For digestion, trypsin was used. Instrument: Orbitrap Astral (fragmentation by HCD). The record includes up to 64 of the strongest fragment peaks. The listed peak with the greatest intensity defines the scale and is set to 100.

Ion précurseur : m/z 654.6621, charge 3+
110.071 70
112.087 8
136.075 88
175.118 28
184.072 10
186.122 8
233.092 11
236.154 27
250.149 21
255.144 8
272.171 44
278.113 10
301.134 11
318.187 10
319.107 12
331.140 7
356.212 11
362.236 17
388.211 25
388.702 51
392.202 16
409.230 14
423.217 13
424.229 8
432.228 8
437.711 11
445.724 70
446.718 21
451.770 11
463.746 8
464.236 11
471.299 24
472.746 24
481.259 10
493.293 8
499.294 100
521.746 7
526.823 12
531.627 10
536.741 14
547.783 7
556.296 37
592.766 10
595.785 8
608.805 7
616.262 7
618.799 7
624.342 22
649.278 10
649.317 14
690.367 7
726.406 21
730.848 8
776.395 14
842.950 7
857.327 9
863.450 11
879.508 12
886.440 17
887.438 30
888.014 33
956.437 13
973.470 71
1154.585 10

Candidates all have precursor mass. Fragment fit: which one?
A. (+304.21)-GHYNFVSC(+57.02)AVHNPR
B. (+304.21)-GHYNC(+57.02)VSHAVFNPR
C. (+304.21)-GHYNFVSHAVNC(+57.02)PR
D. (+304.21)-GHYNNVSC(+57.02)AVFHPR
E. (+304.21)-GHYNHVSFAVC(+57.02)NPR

(+304.21)-GHYNNVSC(+57.02)AVFHPR (D).

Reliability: 0.99
What each peak is: Imm-H (110.071) | Imm-R-NH3 (112.087) | Imm-Y (136.075) | y1 (175.118) | b2++ (250.149) | y2-NH3 (255.144) | y2 (272.171) | internal YN (278.113) | internal SC(+57.02)A (319.107) | internal C(+57.02)AV (331.140) | b1 (362.236) | b4++ (388.702) | y3-NH3 (392.202) | y3 (409.230) | b5++ (445.724) | a2 (471.299) | b2 (499.294) | y4 (556.296) | b8++ (618.799) | y6 (726.406) | b4 (776.395) | y7 (886.440) | y8-NH3 (956.437) | y8 (973.470)